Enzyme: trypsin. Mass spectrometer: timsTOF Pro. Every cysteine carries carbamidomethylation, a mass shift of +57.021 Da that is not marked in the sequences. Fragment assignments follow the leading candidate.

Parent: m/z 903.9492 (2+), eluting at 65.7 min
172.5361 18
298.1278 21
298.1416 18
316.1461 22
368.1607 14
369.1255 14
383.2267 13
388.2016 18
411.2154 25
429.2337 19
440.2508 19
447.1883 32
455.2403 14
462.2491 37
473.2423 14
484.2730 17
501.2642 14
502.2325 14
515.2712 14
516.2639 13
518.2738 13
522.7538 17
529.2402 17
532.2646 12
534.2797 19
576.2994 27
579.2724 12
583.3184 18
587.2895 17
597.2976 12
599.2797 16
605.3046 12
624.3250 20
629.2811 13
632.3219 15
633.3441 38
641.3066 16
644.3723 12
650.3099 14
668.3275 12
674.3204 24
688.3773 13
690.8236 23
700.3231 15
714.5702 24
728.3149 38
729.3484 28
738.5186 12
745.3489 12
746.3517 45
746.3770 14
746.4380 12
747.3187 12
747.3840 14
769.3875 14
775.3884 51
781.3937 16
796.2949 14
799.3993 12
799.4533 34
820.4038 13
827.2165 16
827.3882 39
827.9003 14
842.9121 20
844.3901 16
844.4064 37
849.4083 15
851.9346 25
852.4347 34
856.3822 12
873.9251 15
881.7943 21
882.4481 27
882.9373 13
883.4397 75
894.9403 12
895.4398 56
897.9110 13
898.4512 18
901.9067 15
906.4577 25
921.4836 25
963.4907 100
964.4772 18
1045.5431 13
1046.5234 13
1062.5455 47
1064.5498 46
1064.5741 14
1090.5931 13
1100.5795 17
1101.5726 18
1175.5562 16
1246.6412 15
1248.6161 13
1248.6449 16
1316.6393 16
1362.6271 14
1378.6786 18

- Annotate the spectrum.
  {"b3-18": 298.14, "b3": 316.15, "b4-18": 411.22, "b4": 429.23, "internal DSLM": 447.19, "y4": 462.25, "y8-18(2+)": 473.24, "internal LK(carb)SE": 501.26, "y11(2+)": 624.33, "y5": 633.34, "b6": 674.32, "b7-17": 728.31, "b7": 745.35, "y13(2+)": 746.38, "y6": 746.44, "y14-17(2+)": 781.39, "b8-17": 827.39, "b8": 844.41, "b9-18": 883.44, "parent-18(2+)": 894.94, "parent-17(2+)": 895.44, "y7": 906.46, "y8": 963.49, "y9-17": 1045.54, "y9": 1062.55, "y12": 1378.68}

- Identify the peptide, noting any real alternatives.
  #1 IDSLMNAVGCLK(carb)SEVK [85%]
#2 something unlisted [15%]

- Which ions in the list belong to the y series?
  y4, y5, y6, y7, y8, y9, y11, y12 and y13.

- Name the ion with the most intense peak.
  The signal at m/z 963.4907 is annotated y8: the last 8 residues (GCLKSEVK), charge 1+.

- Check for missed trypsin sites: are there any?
  No.